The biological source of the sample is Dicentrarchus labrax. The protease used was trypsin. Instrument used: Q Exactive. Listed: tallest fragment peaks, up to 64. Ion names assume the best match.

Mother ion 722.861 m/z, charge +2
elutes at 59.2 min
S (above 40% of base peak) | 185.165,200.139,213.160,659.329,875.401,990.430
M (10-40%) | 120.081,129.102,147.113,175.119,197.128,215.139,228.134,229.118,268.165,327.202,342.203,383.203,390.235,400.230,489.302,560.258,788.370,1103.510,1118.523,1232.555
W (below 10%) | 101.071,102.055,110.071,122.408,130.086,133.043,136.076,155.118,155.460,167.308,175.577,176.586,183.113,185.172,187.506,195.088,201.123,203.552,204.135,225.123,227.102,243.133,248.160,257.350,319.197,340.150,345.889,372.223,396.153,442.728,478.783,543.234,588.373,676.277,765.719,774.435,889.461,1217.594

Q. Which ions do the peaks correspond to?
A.
mz,ion
175.119,y1 +R
400.230,y3 +PQ
560.258,y4 +C(cam)
659.329,y5 +V
788.370,y6 +E
875.401,y7 +S
990.430,y8 +D
1103.510,y9 +I
1232.555,y10 +E
213.160,b2 +LV
342.203,b3 +E
383.203,y3-NH3
543.234,y4-NH3
185.165,a2
201.123,int(VE-CO)
215.139,int(EI-CO)
225.123,int(EI-H2O)
229.118,int(VE)
243.133,int(EI)
101.071,imm Q
102.055,imm E
133.043,imm C(cam)

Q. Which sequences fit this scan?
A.
1) LVEIDSEVC(cam)PQR (very strong)